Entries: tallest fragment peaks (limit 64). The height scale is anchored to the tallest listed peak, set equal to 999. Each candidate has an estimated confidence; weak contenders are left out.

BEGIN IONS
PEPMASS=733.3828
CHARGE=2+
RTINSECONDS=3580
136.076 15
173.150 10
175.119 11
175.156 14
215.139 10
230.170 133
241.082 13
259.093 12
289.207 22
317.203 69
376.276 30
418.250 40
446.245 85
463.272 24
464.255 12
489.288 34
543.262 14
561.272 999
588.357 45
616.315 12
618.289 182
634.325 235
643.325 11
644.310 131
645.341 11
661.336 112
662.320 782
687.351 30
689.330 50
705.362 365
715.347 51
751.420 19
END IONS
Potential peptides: {"EEEITLYPDK[+229.1629]": 0.40}
Ion assignments:
mz,ion
136.076,imm. Y
230.170,tag ion
241.082,b(2)-H2O
259.093,b(2)
376.276,y(1)
588.357,y(3)
715.347,b(6)
751.420,y(4)

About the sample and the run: The specimen is from Homo sapiens. Sample details: strain: HEK293; material: cell lysate; treatment: anti-myc co-immunoprecipitation (PMP22 bait); extract: anti-myc immunoprecipitate; method: TMT 6-plex, MudPIT LC-MS/MS. Digestion: trypsin. Fragmented using HCD.